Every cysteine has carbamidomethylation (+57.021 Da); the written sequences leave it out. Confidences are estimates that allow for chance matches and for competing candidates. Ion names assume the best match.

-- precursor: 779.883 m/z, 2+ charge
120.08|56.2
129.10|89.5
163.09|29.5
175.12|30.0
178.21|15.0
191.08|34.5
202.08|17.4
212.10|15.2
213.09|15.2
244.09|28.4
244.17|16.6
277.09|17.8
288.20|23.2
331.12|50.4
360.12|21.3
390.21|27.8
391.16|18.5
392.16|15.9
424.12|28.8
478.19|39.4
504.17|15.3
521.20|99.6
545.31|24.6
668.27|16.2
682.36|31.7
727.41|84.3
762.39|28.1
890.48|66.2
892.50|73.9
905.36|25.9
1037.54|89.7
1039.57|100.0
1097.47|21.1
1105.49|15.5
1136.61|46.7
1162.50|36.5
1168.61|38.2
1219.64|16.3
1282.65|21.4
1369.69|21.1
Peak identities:
175.12	y1 +R
288.20	y2 +L
545.31	y4 +QE
682.36	y5 +H
390.21	y6^2+ +P
892.50	y7 +I
1039.57	y8 +F
1168.61	y9 +E
1282.65	y10 +N
1369.69	y11 +S
391.16	b3 +[Acetyl]-FSN
762.39	y6-17
331.12	int. SNE
478.19	int. SNEF
120.08	immonium F
Candidates:
1. [Acetyl]-FSNEFIPHQELR	strong
PTMs: acetylation on the N-terminus
Molecular formula: C71H103N19O21
Calculated mass: 1557.7576 Da
Bonds covered: 10 of 11

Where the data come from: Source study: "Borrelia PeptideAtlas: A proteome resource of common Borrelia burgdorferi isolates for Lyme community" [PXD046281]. Sampled organism(s): Borreliella burgdorferi. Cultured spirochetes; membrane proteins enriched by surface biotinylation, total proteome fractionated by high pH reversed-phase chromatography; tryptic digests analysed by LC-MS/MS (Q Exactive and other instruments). Sample conditions: run type: fraction series; strain: B31-5A4; extract: total proteome, high pH reversed-phase fractionation; fraction: fraction 1.